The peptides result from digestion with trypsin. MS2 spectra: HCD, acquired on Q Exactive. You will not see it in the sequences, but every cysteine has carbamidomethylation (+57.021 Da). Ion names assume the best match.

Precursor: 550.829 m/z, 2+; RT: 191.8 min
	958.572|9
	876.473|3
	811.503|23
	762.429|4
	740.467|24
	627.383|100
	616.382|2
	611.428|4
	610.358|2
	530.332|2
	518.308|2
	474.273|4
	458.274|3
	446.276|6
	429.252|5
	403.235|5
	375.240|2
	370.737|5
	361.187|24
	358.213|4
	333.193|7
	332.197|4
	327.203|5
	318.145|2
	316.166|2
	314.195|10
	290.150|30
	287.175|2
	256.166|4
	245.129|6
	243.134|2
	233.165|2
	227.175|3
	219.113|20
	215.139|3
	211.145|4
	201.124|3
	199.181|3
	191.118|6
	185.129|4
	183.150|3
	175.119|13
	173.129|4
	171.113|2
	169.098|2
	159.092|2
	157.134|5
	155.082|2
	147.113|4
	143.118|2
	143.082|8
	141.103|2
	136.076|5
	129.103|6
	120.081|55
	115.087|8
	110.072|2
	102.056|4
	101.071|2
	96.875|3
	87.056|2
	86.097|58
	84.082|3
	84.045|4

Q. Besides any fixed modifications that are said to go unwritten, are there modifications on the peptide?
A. The answer is no.

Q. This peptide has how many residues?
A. Number of residues: 10.

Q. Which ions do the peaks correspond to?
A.
mz,ion
84.045,imm. E-18
86.097,imm. L/I
102.056,imm. E
115.087,a2
120.081,imm. F
143.082,b2
157.134,int AL-28
175.119,y1
183.150,int LP-28
185.129,int AL
191.118,int AF-28
199.181,int LL-28
211.145,int LP
215.139,int LE-28
219.113,int AF
227.175,int LL
243.134,int LE
290.150,b3
314.195,y5^2
332.197,int FAL
333.193,a4
361.187,b4
370.737,y6^2
403.235,int AFAL
429.252,int FALP
446.276,a5
474.273,b5
530.332,y4
610.358,y5-17
627.383,y5
740.467,y6
811.503,y7
958.572,y8

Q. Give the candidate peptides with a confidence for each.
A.
1. AAFALPLLER | secure, 99%

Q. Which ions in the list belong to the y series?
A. y1, y4, y5, y6, y7 and y8.